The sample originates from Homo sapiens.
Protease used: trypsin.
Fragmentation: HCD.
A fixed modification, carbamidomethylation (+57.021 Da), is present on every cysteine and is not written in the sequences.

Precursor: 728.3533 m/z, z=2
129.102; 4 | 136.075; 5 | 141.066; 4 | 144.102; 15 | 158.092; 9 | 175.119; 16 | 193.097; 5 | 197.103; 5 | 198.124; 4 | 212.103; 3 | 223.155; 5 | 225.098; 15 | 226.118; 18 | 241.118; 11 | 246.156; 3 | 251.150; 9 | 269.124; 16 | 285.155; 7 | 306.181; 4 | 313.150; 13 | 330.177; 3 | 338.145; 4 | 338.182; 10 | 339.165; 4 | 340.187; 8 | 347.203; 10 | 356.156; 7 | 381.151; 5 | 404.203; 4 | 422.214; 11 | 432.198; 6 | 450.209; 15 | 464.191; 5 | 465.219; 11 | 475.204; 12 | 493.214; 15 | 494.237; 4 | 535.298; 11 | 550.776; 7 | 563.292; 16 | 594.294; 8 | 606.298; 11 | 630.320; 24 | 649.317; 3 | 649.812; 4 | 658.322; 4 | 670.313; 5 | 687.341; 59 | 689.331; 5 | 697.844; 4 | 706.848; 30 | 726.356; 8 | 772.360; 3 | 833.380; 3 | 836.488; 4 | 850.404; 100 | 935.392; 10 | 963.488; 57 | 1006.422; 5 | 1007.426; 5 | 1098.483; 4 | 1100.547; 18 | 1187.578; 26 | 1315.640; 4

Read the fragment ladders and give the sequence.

Precursor neutral mass is 1454.692 Da (m/z 728.3533, charge state 2+).

y ladder as read from the C-terminus, with water plus a proton (19.018) as the base:
y1 175.119: +156.101 = R
y2 246.156: +71.037 = A
y3 347.203: +101.047 = T
y ion 630.320: +283.117 = possibly P + W
y ion 687.341: +57.021 = G
y ion 850.404: +163.063 = Y
y ion 963.488: +113.084 = L/I
y ion 1100.547: +137.059 = H
y ion 1187.578: +87.031 = S
y ion 1315.640: +128.062 = Q
Taking the last y ion from MH+ leaves 140.06 = P with the terminal +43.01

b ladder (N-terminus first), start = proton (1.007):
b1 141.066: +140.059 = P with the terminal +43.01
b2 269.124: +128.058 = Q
b3 356.156: +87.032 = S
b4 493.214: +137.058 = H
b5 606.298: +113.084 = L/I

Combined: [+43.0058]-PQSHLYG[283.117 Da]TAR. These steps give only the mass of each gap. L is written for L/I.

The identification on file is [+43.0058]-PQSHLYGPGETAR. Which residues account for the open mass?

283.117 = PGE (calculated 283.117)
Peptide mass: 1454.690 Da (calculated).

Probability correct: 99%
Peak identities: y1 at 175.119 | y2 at 246.156 | y3 at 347.203 | y6 at 630.320 | y7 at 687.341 | y8 at 850.404 | y9 at 963.488 | y10 at 1100.547 | y10++ at 550.776 | y11 at 1187.578 | y11++ at 594.294 | y12 at 1315.640 | y12++ at 658.322 | b1 at 141.066 | b2 at 269.124 | b3 at 356.156 | b4 at 493.214 | b5 at 606.298 | y1-NH3 at 158.092 | y3-NH3 at 330.177 | y7-NH3 at 670.313 | y8-NH3 at 833.380 | y12-H2O++ at 649.317 | y12-NH3++ at 649.812 | b3-H2O at 338.145 | b4-H2O at 475.204 | a4 at 465.219 | internal SH-CO at 197.103 | internal GPG at 212.103 | internal HL-CO at 223.155 | internal SH at 225.098 | internal HL at 251.150 | internal SHL at 338.182 | Imm-Y at 136.075